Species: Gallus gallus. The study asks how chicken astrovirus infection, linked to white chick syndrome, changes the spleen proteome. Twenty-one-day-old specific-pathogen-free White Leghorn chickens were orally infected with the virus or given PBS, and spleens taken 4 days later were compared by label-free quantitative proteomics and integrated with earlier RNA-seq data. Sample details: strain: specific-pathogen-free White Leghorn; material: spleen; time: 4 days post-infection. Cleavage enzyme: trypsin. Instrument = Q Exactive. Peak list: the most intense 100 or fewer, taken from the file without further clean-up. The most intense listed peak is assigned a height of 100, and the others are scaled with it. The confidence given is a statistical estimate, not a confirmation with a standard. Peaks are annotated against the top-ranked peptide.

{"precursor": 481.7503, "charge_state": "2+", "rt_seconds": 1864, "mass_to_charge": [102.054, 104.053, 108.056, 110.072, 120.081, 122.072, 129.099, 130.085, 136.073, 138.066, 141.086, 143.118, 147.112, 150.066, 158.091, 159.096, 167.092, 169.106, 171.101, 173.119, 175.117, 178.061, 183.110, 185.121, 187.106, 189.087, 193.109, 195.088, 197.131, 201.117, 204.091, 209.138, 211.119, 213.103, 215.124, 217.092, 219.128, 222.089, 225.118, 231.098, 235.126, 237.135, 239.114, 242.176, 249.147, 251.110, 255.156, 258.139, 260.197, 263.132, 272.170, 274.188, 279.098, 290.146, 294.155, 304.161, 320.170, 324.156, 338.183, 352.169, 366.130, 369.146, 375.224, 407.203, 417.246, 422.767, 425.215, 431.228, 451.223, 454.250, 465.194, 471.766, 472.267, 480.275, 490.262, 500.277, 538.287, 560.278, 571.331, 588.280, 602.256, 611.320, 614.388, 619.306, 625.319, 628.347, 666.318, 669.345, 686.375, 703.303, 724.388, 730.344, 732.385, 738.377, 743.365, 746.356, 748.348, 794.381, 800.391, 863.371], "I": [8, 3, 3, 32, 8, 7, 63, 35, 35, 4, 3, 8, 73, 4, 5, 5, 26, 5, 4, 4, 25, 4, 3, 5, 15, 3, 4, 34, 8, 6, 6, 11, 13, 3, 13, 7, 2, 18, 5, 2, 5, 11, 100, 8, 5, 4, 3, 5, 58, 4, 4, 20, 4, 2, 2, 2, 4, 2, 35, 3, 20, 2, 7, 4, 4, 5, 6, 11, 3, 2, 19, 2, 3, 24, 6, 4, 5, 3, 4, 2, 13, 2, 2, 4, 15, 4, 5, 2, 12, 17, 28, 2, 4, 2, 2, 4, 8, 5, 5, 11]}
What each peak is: y1 at 147.112 | y2 at 260.197 | y3 at 375.224 | y4 at 538.287 | y5 at 625.319 | y6 at 724.388 | y7^2 at 431.228 | b2 at 239.114 | b3 at 338.183 | b4 at 425.215 | b5 at 588.280 | b6 at 703.303 | y1-NH3 at 130.085 | y5-H2O^2 at 304.161 | b3-H2O at 320.170 | b4-H2O at 407.203 | a2 at 211.119 | internal-VS at 187.106 | internal-HV-CO at 209.138 | internal-HV at 237.135 | internal-YD at 279.098 | internal-SYD at 366.130 | Imm-H at 110.072 | Imm-Y at 136.073
Candidate: THVSYDIK (firm)
Mods: none; Monoisotopic mass: 961.4869 Da; Mass error: -0.9 ppm; Matched intensity: 50%; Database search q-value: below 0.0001; Measured neutral mass: 961.486 Da; Order not fixed by the main ion series: none